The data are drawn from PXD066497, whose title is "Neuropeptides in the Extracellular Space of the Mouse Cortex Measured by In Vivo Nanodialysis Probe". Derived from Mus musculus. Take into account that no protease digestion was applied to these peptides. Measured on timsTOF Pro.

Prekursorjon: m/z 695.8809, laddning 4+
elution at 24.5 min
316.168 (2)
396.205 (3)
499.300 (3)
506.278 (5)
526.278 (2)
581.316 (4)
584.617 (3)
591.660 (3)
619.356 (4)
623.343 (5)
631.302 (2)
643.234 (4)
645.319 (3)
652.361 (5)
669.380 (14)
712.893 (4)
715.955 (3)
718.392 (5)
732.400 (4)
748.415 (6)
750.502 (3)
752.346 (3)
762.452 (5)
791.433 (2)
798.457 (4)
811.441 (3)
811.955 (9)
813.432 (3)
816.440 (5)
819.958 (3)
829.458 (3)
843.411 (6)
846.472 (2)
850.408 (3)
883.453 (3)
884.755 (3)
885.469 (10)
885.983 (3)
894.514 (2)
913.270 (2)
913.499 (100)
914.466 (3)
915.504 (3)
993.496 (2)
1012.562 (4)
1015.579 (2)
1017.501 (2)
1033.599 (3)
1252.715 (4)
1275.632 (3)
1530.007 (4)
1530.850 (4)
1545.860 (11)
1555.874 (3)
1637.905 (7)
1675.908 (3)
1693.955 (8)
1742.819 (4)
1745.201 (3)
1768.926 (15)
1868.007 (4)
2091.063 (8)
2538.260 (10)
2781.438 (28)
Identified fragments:
669.38	y5
816.44	y6 +F
913.50	y7 +P
1012.56	y8 +V
843.41	b8
712.89	b13 2+
762.45	b14 2+ +V
1637.91	b15 +N
1768.93	b16 +M
1868.01	b17 +V
623.34	b17 3+
652.36	y5-NH3
Possible peptides: {"FPGQLNADLRKLAVNMVPFPRLHF": "90%"}
Precursor error: -5.9 ppm
Intensity explained: 43%
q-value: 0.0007
Residues whose order the peaks leave open: F1-D8, L9-A13, P20-F24